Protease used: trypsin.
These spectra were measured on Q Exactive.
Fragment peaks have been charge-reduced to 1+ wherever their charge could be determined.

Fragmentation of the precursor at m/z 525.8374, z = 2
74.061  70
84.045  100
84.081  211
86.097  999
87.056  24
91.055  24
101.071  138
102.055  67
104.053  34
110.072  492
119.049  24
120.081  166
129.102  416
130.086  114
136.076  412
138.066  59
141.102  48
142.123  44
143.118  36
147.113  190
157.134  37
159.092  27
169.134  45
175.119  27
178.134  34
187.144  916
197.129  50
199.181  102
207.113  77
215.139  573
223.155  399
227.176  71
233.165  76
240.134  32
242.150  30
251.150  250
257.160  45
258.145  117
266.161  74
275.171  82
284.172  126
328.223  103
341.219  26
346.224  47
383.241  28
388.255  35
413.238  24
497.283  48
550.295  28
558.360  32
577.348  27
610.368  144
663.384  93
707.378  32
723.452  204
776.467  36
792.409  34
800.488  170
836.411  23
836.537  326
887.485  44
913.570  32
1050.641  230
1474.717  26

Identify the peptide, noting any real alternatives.
  TLILLNVHK | 99%

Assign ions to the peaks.
a(1) 74.061, immonium K-17 84.081, immonium L/I 86.097, immonium N 87.056, immonium H 110.072, y(1)-18 129.102, y(1)-17 130.086, y(1) 147.113, a(2) 187.144, b(2)-18 197.129, int(LI-28) 199.181, b(2) 215.139, int(LI) 227.176, y(2)-18 266.161, y(2) 284.172, b(3) 328.223, int(LLN) 341.219, y(3) 383.241, y(4) 497.283, y(5) 610.368, y(6) 723.452, y(7) 836.537